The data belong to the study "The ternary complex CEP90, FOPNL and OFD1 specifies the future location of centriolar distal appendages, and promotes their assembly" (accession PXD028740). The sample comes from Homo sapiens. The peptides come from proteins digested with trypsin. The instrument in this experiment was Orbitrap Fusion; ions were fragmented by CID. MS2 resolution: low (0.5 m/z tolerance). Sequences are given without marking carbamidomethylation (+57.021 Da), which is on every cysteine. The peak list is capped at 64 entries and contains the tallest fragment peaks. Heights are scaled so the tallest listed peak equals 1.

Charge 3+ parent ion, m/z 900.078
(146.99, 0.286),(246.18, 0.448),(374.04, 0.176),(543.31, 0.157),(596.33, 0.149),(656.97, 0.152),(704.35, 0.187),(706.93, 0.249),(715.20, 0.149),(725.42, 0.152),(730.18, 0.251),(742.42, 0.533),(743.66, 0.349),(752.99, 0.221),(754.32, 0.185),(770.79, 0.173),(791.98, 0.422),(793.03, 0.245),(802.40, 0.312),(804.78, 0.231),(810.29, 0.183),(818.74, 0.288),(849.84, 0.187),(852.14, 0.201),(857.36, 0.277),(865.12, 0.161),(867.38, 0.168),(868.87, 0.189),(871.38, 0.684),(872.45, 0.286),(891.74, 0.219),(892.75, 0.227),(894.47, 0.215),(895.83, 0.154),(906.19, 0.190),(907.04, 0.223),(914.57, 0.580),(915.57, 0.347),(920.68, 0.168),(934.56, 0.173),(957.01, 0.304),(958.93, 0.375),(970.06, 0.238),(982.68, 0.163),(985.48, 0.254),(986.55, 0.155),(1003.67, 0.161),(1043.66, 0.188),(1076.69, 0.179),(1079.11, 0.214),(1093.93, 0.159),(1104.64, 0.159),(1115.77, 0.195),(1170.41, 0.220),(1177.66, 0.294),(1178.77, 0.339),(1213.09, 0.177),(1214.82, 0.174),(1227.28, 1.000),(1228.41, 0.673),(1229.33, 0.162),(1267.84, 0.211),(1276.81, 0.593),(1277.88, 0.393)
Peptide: QTLEFYPCTSEEIDHEDITKDK (prob. 40%); or something else (prob. 60%)
Assigned peaks:
b10	1227.28
b10 isotope	1228.41
b21++	1276.81
y4++	246.18
y16++	958.93
y19++	1178.77
y1	146.99
b14++ or y21+++	857.36
y8	985.48
a6	754.32
b18++	1104.64
y8 isotope	986.55